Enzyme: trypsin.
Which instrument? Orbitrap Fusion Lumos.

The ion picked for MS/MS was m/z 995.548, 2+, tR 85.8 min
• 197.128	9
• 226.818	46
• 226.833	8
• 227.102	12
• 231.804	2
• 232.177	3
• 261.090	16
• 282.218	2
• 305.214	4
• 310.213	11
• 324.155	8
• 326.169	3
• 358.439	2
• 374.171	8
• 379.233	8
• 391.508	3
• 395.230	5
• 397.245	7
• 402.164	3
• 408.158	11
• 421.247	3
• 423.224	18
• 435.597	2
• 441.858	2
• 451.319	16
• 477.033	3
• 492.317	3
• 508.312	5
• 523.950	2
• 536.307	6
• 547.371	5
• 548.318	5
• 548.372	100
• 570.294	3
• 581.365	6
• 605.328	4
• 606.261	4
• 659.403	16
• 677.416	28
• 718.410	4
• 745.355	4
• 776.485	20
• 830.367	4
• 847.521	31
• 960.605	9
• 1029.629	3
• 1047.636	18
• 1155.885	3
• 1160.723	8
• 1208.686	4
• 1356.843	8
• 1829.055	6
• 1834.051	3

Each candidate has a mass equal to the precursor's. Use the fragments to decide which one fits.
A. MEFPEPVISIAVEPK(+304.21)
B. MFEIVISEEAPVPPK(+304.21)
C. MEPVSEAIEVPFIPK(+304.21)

A
Matched b and y ion counts: 12 for A, 3 for B and 4 for C.

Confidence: 0.99
Peak identities: 197.128 = internal PV | 227.102 = internal PE | 261.090 = b2 | 305.214 = tag ion | 310.213 = internal PVI | 324.155 = internal PEP | 326.169 = internal EPV | 374.171 = internal EFP | 397.245 = internal PVIS | 408.158 = b3 | 423.224 = internal PEPV | 451.319 = y1 | 536.307 = internal PEPVI | 548.372 = y2 | 581.365 = internal PVISIA | 659.403 = y3-H2O | 677.416 = y3 | 776.485 = y4 | 830.367 = b7 | 847.521 = y5 | 960.605 = y6 | 1029.629 = y7-H2O | 1047.636 = y7 | 1160.723 = y8 | 1356.843 = y10